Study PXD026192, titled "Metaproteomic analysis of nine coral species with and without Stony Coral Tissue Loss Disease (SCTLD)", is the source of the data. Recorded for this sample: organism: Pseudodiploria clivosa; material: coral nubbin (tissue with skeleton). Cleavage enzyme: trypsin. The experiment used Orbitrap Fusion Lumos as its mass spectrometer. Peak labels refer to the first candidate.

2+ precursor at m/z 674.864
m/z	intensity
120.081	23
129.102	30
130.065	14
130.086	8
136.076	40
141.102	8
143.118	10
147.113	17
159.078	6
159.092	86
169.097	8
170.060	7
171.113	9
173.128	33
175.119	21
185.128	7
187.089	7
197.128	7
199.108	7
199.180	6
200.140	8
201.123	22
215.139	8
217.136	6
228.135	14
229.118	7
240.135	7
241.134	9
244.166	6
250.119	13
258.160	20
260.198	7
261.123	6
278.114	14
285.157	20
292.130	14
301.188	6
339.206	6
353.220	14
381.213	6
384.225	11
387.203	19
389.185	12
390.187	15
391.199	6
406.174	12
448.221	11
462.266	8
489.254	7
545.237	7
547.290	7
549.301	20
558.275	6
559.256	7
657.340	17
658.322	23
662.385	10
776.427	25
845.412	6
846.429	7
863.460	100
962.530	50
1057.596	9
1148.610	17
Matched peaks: Imm-W = 159.092, a_2 = 173.128, y_1 = 175.119, int(NL-28) = 200.140, b_2 = 201.123, int(NL) = 228.135, y_2-18 = 258.160, b_3 = 387.203, y_4 = 462.266, y_5 = 549.301, y_6 = 662.385, y_7 = 776.427, y_8-17 = 846.429, y_8 = 863.460, y_9 = 962.530, y_10 = 1148.610
Top candidate: SLWVSNLSSVTR
Confidence in the match: 99%
Modified residues: none
Molecular formula: C59H97N17O19
Calculated mass: 1347.7147 Da
Matched intensity: 47%
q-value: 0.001